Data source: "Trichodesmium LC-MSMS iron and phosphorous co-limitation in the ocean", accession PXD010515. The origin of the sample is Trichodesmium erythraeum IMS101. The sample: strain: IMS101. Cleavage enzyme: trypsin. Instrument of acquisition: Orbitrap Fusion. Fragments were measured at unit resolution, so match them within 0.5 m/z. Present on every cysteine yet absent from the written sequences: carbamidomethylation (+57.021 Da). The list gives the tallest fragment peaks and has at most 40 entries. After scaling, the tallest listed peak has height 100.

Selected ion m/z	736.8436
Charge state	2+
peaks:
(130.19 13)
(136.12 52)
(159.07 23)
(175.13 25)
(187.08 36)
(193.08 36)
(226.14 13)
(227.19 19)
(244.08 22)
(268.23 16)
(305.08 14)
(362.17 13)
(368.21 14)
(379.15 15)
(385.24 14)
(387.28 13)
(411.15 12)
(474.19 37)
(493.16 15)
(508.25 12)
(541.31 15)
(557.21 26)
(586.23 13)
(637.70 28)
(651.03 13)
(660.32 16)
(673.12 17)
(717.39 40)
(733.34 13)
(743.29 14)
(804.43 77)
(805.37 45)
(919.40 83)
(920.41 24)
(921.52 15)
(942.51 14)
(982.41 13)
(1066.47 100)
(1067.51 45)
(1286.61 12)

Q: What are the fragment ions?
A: y1 175.13; y3 387.28; y4 474.19; y5 660.32; y6 717.39; y7 804.43; y8 919.40; y9 1066.47; y11 1286.61; b2 187.08; b3 244.08; b3-18 226.14; a4 379.15; immonium Y 136.12; y7 M+1 805.37; y8 M+1 920.41; y9 M+1 1067.51

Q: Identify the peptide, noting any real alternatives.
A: GEGYFDSGWSVLR (firm)

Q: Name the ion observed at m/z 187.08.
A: The ion b2 gives the peak at m/z 187.08; it corresponds to the first 2 residues (GE), charge 1+.

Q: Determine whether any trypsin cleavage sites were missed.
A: No, none.